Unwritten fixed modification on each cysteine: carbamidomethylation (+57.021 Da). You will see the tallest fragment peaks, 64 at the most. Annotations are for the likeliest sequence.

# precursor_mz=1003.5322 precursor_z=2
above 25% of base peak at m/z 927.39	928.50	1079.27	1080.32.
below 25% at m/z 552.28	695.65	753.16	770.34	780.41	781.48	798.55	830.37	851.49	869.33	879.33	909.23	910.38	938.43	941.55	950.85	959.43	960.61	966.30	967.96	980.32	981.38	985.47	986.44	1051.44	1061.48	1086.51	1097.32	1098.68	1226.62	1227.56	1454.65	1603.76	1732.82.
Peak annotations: 830.37 y7, 927.39 y8, 1097.32 y10, 1226.62 y11, 552.28 b5, 780.41 b7, 1603.76 b15, 1732.82 b16, 980.32 y9-H2O, 1061.48 b10-H2O, 909.23 b8 or y8-H2O, 781.48 b7 iso1, 928.50 y8 iso1, 1227.56 y11 iso1
Best hit: PLVIEEVEVAPPQAMEVR (good)
PTMs: none
Molecular formula: C89H148N22O28S
Calculated mass: 2005.0554 Da
Precursor mass error: -2.8 ppm
Matched intensity: 54%
Neutral mass: 2005.050 Da
Order taken from the database: P1-E5, E6-V7, V9-A10, P12-M15, V17-R18

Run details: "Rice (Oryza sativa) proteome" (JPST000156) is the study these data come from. The sample under study is from Oryza sativa. The sample: material: undifferentiated cultured cells; extract: tryptic digest; fraction: SCX flow-through. Proteins were cut into peptides with trypsin. Fragmentation: CID; instrument: LTQ Orbitrap. Fragment masses are of low resolution, good to about 0.5 m/z.